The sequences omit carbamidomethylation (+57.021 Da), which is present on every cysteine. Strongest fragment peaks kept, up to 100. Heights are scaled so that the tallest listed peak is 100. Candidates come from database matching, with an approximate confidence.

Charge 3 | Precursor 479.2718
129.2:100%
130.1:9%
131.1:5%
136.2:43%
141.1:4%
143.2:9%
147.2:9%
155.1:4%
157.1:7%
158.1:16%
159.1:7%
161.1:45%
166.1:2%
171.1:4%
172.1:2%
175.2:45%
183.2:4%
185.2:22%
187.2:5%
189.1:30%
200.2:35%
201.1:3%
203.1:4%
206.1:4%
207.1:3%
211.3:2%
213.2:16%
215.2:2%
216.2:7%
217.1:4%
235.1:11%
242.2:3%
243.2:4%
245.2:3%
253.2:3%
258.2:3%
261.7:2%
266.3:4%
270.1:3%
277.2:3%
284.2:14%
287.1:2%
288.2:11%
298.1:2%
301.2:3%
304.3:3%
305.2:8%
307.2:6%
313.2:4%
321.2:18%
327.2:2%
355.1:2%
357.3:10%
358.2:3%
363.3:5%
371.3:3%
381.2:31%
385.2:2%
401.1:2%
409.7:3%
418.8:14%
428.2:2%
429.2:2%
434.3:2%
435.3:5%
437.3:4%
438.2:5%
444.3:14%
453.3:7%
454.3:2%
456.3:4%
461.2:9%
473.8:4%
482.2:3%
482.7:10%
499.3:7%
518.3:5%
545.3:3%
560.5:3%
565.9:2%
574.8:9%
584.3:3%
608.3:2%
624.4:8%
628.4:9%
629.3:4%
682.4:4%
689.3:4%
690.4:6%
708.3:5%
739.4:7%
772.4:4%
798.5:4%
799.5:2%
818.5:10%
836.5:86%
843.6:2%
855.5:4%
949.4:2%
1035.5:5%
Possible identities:
1) GMVLAKPGSITPHK (99%)
Formula: C64H110N18O17S
Share of listed intensity explained: 46%
Bond coverage: 10 of 13
Taxon: Prymnesium parvum
Observed mass: 1434.794 Da
Annotation: 129.2 (y1-H2O); 147.2 (y1); 161.1 (a2); 171.1 (b2-H2O); 189.1 (b2); 266.3 (y2-H2O); 270.1 (b3-H2O); 284.2 (y2); 288.2 (b3); 363.3 (y3-H2O); 381.2 (y3); 418.8 (y8++); 444.3 (a5); 482.7 (y9++); 518.3 (y10++); 574.8 (y11++); 624.4 (y12++); 682.4 (y6); 739.4 (y7); 818.5 (y8-H2O); 836.5 (y8)

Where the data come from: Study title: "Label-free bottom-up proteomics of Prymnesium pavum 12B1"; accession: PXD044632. In terms of species, the sample is from Prymnesium parvum. Experimental condition: strain: 12B1; material: lyophilized cell pellet; extract: tryptic peptides (urea/SDS lysate). The proteins had been digested by trypsin. Setup: Orbitrap Fusion, HCD. Fragment tolerance: 0.5 m/z.